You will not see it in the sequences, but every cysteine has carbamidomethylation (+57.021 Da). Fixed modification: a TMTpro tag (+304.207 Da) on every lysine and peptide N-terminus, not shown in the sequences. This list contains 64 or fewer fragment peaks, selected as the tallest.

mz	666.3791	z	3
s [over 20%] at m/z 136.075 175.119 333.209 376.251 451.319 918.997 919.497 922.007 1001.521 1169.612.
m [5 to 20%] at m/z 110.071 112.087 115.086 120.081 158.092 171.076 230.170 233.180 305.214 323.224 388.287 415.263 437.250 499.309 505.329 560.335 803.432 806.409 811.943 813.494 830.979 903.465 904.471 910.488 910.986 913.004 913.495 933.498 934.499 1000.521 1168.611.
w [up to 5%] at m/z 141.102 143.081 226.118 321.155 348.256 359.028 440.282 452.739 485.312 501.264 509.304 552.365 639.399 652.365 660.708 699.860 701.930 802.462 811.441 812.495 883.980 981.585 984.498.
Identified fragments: 175.12: y1, 806.41: y8, 903.47: y9, 1000.52: y10, 1168.61: y12, 811.44: y16^2, 376.25: b1, 560.34: b3, 415.26: b5^2, 499.31: b7^2, 158.09: y1-NH3, 321.16: y2-NH3, 812.50: b5-NH3, 348.26: a1, 660.71: parent-NH3^3, 112.09: imm(R-NH3), 136.08: imm(Y), 305.21: whole tag
Top candidate: APSLRPAPPPISGGGYR (probable, 90%)
Mods: only the fixed ones
Elemental formula: C84[13C]7H146N24[15N]2O24
Protein match: Fibrinogen beta chain (FGB, P02675)
Residues: 56-72
Peptide ends: one end was not made by the enzyme
Order not shown by the fragments: P2-S3, L4-R5, P6-A7, P10-Y16

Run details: The biological material was derived from Homo sapiens. The protease here was trypsin. Recorded with HCD fragmentation (instrument: Orbitrap Exploris 480).